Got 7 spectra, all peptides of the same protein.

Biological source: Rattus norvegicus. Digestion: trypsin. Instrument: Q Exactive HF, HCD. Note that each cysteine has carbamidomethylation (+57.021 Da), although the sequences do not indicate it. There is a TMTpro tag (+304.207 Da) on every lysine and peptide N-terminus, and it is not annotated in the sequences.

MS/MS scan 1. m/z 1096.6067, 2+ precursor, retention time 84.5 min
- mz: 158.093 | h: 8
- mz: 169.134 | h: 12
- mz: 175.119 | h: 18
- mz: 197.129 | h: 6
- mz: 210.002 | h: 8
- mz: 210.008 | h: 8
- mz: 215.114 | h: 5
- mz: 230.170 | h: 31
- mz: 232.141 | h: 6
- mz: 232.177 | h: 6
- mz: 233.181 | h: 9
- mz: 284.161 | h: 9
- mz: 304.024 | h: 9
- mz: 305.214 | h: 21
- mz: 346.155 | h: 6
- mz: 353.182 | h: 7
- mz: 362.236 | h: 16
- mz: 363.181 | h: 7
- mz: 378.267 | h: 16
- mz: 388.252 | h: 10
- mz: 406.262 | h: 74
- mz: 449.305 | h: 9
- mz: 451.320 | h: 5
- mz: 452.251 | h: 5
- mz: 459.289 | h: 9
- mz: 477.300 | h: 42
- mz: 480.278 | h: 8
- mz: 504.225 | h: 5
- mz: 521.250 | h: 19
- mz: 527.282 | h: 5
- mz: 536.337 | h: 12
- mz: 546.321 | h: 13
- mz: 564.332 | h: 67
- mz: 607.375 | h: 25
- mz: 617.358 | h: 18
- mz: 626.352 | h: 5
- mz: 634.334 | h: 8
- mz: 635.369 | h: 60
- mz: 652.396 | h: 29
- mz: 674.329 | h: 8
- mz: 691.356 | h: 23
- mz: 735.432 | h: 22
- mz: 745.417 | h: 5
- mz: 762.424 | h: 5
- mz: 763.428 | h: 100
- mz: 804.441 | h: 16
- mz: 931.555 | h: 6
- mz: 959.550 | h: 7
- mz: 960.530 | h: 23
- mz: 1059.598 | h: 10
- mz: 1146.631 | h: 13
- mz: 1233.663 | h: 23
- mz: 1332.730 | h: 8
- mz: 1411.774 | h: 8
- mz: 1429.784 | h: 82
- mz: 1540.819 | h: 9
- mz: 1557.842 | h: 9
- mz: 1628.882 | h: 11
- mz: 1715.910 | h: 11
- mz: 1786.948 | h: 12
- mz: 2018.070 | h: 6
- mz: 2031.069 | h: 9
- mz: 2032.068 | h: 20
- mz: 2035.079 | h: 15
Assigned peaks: y1-NH3+ (158.093); internal PV-CO (169.134); y1+ (175.119); internal PV (197.129); y2-NH3+ (215.114); y2+ (232.141); internal PVS (284.161); cleaved tag (305.214); y3-NH3+ (346.155); y3+ (363.181); a1+ (378.267); b1+ (406.262); a2+ (449.305); b2-H2O+ (459.289); b2+ (477.300); y5-NH3+ (504.225); y5+ (521.250); internal PVSSVG (527.282); a3+ (536.337); b3-H2O+ (546.321); b3+ (564.332); a4+ (607.375); b4-H2O+ (617.358); y6+ (634.334); b4+ (635.369); y7-NH3+ (674.329); y7+ (691.356); a5+ (735.432); b5-H2O+ (745.417); b5+ (763.428); y8+ (804.441); a7+ (931.555); b7+ (959.550); y10+ (960.530); y11+ (1059.598); y12+ (1146.631); y13+ (1233.663); y14+ (1332.730); y15-H2O+ (1411.774); y15+ (1429.784); y16-NH3+ (1540.819); y16+ (1557.842); y17+ (1628.882); y18+ (1715.910); y19+ (1786.948)
Best candidate: TASAQPVSSVGVLGLGTMGR (99%)

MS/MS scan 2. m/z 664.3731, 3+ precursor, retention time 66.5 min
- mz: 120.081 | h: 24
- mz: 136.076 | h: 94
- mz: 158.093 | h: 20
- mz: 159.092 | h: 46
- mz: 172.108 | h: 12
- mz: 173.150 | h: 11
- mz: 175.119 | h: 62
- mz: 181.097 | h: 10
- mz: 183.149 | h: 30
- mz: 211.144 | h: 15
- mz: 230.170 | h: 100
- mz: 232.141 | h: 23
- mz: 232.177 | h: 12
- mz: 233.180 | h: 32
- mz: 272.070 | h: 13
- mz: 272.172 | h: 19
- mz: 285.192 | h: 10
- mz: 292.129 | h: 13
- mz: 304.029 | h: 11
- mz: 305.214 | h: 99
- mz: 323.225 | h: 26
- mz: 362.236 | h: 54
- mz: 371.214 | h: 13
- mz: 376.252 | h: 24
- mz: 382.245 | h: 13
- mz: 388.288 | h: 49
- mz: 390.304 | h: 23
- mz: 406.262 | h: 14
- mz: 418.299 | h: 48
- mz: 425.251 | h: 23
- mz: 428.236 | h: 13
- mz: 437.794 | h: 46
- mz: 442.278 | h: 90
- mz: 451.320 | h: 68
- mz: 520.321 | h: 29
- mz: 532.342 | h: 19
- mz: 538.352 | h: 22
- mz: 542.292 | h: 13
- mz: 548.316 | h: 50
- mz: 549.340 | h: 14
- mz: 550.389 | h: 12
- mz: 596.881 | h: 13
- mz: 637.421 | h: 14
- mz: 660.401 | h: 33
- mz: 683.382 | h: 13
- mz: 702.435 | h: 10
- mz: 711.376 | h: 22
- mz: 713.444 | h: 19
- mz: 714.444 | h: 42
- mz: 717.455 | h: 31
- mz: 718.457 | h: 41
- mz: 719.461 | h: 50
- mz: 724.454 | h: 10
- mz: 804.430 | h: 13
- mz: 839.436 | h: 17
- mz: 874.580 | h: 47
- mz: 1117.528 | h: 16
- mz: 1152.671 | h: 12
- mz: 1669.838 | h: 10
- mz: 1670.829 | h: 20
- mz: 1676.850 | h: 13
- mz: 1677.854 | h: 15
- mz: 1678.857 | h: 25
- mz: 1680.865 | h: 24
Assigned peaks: Y immonium (136.076); y1-NH3+ (158.093); W immonium (159.092); y1+ (175.119); y2+ (232.141); cleaved tag (305.214); b1+ (362.236); y4-NH3+ (425.251); y5++ (437.794); y4+ (442.278); a2+ (520.321); b2+ (548.316); a3+ (683.382); b3+ (711.376); b4+ (839.436); y5+ (874.580); b6+ (1117.528); y7+ (1152.671)
Best candidate: GWYQYDKPLGR (99%)

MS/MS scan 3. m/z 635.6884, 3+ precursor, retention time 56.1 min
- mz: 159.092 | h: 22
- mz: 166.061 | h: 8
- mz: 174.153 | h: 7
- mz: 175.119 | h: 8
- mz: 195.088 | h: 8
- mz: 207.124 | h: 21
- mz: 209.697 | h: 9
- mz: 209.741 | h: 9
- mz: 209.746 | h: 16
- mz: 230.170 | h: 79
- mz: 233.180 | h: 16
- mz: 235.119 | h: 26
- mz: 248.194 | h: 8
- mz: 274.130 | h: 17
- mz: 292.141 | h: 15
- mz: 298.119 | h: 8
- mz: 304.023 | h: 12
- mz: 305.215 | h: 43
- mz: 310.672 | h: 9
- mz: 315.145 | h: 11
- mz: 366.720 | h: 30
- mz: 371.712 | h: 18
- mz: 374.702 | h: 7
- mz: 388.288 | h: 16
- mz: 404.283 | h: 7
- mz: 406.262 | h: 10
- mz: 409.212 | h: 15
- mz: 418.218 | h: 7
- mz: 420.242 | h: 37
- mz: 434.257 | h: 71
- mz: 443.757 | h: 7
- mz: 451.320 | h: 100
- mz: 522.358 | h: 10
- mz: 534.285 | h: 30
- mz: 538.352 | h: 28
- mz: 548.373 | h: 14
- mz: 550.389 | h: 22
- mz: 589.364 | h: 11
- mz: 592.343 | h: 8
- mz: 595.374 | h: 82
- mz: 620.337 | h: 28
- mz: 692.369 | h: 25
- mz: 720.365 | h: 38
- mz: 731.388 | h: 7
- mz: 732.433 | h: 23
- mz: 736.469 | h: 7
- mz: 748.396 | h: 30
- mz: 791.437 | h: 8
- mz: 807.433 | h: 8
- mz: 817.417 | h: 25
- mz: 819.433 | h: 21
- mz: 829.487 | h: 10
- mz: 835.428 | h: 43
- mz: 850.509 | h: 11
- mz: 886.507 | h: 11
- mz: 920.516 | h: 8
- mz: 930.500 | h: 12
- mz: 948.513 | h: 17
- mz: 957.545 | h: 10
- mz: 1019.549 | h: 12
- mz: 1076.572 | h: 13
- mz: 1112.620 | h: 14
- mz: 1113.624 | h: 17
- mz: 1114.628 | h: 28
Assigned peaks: W immonium (159.092); internal HG (195.088); internal PH-CO (207.124); internal PH (235.119); internal GPH (292.141); cleaved tag (305.215); internal WQ (315.145); y4++ (366.720); a1+ (406.262); b1+ (434.257); y6++ (443.757); y1+ (451.320); y2+ (538.352); a2+ (592.343); y3+ (595.374); b2+ (620.337); y4+ (732.433); b3+ (748.396); a4+ (807.433); b4-H2O+ (817.417); y5+ (829.487); b4+ (835.428); y6+ (886.507); a5+ (920.516); b5-H2O+ (930.500); b5+ (948.513); y7+ (957.545); b6+ (1019.549); b7+ (1076.572)
Best candidate: EWQSLAGPHGSK (99%)

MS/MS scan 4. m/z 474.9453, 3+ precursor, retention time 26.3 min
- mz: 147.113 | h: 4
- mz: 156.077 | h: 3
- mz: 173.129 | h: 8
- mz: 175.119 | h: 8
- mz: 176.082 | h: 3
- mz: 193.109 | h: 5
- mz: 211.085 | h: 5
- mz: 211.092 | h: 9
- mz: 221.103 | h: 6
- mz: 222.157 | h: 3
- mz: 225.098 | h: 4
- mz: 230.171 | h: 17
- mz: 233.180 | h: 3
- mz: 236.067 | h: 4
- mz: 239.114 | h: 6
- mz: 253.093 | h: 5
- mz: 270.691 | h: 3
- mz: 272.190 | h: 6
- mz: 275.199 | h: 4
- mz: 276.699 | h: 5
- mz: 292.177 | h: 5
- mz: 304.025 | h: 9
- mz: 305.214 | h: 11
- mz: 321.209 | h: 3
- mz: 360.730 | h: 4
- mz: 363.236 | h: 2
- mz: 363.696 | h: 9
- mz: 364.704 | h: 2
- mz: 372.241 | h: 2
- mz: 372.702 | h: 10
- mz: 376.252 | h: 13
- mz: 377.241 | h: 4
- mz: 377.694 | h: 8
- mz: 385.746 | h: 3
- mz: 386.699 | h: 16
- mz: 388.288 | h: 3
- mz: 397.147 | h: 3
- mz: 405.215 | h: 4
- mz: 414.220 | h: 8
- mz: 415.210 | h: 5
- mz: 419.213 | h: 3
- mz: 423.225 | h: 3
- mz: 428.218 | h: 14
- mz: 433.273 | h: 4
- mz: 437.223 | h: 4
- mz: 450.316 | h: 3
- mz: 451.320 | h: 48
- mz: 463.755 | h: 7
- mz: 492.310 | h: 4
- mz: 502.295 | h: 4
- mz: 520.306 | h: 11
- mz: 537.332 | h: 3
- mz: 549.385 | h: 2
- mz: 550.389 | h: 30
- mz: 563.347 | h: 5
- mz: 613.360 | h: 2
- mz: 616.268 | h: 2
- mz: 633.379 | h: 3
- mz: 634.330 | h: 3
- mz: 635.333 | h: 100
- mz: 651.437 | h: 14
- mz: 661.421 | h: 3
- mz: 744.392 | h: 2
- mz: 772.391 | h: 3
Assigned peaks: internal HT-H2O (221.103); internal DH-CO (225.098); internal HT (239.114); internal DH (253.093); cleaved tag (305.214); b1+ (376.252); b5-H2O++ (377.694); y4-H2O++ (385.746); b5++ (386.699); internal GSDH (397.147); b6-H2O++ (428.218); b2+ (433.273); b6++ (437.223); y1+ (451.320); a3+ (492.310); b3-H2O+ (502.295); b3+ (520.306); y2+ (550.389); b4+ (635.333); y3+ (651.437); a5+ (744.392); b5+ (772.391)
Best candidate: AGSDHTVK (99%)

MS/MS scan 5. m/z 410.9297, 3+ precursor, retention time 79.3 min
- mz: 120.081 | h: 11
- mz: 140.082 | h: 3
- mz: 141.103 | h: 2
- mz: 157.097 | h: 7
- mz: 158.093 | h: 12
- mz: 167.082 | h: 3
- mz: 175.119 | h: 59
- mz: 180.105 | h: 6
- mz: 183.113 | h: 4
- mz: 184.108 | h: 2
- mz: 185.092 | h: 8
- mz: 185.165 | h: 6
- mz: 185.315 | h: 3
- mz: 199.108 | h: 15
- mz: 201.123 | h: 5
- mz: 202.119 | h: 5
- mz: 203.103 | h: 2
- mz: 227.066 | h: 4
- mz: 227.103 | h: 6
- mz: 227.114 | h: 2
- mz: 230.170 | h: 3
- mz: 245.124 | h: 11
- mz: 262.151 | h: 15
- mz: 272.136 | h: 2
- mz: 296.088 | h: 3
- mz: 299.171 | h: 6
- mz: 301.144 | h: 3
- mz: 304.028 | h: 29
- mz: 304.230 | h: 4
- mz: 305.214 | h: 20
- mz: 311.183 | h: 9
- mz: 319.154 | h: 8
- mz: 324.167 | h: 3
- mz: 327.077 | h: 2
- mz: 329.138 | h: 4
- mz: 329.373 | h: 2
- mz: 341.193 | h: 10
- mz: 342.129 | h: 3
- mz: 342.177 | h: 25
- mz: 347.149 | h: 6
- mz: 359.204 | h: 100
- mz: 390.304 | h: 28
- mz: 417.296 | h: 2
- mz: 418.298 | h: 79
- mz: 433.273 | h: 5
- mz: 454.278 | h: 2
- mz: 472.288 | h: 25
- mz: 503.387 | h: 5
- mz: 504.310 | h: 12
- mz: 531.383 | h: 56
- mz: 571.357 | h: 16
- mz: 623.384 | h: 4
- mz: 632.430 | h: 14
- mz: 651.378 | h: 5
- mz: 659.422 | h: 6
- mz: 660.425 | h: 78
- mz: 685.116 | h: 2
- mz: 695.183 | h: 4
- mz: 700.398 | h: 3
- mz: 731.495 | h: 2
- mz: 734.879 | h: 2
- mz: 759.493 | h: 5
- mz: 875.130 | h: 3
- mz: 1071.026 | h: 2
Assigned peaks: internal PS-CO (157.097); y1-NH3+ (158.093); internal PS-H2O (167.082); y1+ (175.119); y3++ (180.105); internal PS (185.092); y2-NH3+ (245.124); y2+ (262.151); cleaved tag (305.214); y3-H2O+ (341.193); y3-NH3+ (342.177); y3+ (359.204); a1+ (390.304); b1+ (418.298); y4-H2O+ (454.278); y4+ (472.288); a2+ (503.387); b2+ (531.383); y5+ (571.357); a3+ (632.430); b3+ (660.425); y6+ (700.398); a4+ (731.495); b4+ (759.493)
Best candidate: LLEVIPSR (99%)

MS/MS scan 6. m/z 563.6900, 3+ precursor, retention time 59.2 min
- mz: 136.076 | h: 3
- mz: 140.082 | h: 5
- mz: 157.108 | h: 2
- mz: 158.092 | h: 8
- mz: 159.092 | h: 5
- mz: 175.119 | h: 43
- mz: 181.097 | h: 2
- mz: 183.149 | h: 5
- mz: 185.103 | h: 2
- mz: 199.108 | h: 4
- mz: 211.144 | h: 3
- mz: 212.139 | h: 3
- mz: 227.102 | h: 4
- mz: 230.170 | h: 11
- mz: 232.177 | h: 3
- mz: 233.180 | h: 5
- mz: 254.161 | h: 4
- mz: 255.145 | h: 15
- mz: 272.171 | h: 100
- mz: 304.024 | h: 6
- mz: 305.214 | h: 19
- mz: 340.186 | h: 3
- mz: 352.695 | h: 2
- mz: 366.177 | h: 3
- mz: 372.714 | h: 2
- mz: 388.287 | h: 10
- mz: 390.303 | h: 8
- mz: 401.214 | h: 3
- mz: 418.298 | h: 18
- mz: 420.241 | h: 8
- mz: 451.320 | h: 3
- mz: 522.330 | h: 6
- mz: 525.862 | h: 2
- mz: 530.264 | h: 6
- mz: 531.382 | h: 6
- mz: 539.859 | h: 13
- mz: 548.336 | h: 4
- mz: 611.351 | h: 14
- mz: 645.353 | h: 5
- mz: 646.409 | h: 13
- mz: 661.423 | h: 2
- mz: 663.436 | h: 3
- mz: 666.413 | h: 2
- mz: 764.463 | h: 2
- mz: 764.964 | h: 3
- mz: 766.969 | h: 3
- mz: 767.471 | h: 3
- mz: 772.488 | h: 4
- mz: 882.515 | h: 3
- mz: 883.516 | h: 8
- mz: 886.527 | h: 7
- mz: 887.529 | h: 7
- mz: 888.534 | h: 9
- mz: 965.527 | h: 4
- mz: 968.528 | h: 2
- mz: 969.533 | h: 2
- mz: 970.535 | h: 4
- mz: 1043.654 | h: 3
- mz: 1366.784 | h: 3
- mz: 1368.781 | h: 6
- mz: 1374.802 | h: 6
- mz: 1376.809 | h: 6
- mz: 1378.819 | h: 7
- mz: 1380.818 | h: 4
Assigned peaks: y1-H2O+ (157.108); y1-NH3+ (158.092); y1+ (175.119); internal PI-CO (183.149); internal EP-CO (199.108); internal PI (211.144); internal EP (227.102); y2-H2O+ (254.161); y2-NH3+ (255.145); y2+ (272.171); cleaved tag (305.214); internal PIE (340.186); a1+ (390.303); y3+ (401.214); b1+ (418.298); y6++ (522.330); b2+ (531.382); b4++ (539.859); internal DK (548.336); y5+ (611.351); b3+ (646.409); internal IDK (661.423); internal KPIE (772.488); y6+ (1043.654)
Best candidate: IIDKPIEPR (99%)

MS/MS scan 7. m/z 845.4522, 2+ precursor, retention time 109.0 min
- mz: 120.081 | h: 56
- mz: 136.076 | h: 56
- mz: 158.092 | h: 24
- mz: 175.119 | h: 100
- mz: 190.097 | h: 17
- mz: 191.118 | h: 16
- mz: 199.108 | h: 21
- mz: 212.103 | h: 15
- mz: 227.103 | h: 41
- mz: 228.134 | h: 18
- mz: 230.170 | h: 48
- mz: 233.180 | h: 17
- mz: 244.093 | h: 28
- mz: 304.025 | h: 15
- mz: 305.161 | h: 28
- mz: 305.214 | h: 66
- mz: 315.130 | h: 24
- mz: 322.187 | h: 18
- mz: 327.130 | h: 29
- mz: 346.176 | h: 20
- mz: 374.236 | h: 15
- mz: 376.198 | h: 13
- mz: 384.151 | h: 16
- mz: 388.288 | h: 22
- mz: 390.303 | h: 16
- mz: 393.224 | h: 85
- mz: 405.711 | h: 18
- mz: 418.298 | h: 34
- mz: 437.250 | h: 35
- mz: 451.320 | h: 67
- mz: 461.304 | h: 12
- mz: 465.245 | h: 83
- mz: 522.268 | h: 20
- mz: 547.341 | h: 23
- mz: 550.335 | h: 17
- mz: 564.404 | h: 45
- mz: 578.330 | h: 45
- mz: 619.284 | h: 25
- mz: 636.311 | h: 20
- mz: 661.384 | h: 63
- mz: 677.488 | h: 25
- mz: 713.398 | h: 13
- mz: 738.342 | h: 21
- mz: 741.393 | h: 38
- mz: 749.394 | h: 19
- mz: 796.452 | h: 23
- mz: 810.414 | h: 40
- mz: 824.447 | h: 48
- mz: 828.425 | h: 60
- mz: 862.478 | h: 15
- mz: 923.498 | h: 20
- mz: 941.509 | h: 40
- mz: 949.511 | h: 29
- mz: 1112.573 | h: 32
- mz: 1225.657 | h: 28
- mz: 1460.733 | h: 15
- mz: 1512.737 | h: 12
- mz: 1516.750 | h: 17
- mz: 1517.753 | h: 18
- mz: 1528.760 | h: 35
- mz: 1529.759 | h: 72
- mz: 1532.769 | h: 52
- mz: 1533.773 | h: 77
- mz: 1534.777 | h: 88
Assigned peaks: F immonium (120.081); Y immonium (136.076); y1-NH3+ (158.092); y1+ (175.119); internal IN (228.134); internal NE (244.093); y2-NH3+ (305.161); cleaved tag (305.214); internal NEA (315.130); y2+ (322.187); y3-NH3+ (376.198); y3+ (393.224); a1+ (437.250); b1+ (465.245); y4+ (522.268); a2+ (550.335); b2+ (578.330); y5-NH3+ (619.284); y5+ (636.311); a3+ (713.398); b3+ (741.393); y6+ (749.394); b4-H2O+ (810.414); b4+ (828.425); y7+ (862.478); b5-H2O+ (923.498); b5+ (941.509); y8+ (949.511); y9+ (1112.573); y10+ (1225.657)
Best candidate: CLYSLINEAFR (99%)

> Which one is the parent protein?
Peroxisomal bifunctional enzyme (Ehhadh, P07896).

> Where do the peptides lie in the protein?
AGSDHTVK (39-46), IIDKPIEPR (187-195), TASAQPVSSVGVLGLGTMGR (290-309), LLEVIPSR (441-448), GWYQYDKPLGR (577-587), CLYSLINEAFR (622-632), EWQSLAGPHGSK (710-721).

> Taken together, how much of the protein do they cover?
11%, that is 79 of 722 residues.